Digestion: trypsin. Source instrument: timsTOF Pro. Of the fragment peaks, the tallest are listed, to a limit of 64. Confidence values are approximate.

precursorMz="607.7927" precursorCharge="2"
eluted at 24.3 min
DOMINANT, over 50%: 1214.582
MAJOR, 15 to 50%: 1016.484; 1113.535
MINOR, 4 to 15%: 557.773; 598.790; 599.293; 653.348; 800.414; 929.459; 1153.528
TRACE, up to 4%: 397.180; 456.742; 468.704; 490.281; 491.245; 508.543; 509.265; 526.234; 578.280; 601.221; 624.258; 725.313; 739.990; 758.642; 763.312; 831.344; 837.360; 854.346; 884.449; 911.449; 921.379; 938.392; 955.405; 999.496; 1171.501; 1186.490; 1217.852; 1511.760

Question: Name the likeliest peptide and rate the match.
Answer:
- TPSEFYETLK	secure

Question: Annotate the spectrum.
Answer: 490.281 = y4+; 598.790 = p-H2O++; 599.293 = p-NH3++; 624.258 = int(PSEFY); 653.348 = y5+; 725.313 = b6+; 800.414 = y6+; 854.346 = b7+; 911.449 = y7-H2O+; 929.459 = y7+; 955.405 = b8+; 1016.484 = y8+; 1113.535 = y9+; 1214.582 = p+

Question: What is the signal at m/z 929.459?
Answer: Peak at m/z 929.459, assigned y7+: the last 7 residues (EFYETLK), charge 1+.

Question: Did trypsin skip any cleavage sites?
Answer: None present.

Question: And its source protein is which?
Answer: CDP-diacylglycerol--glycerol-3-phosphate 3-phosphatidyltransferase (PDIGIT_LOCUS6327, A0A9W4XIK7), residues 79 to 88.

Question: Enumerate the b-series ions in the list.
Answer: b6, b7 and b8.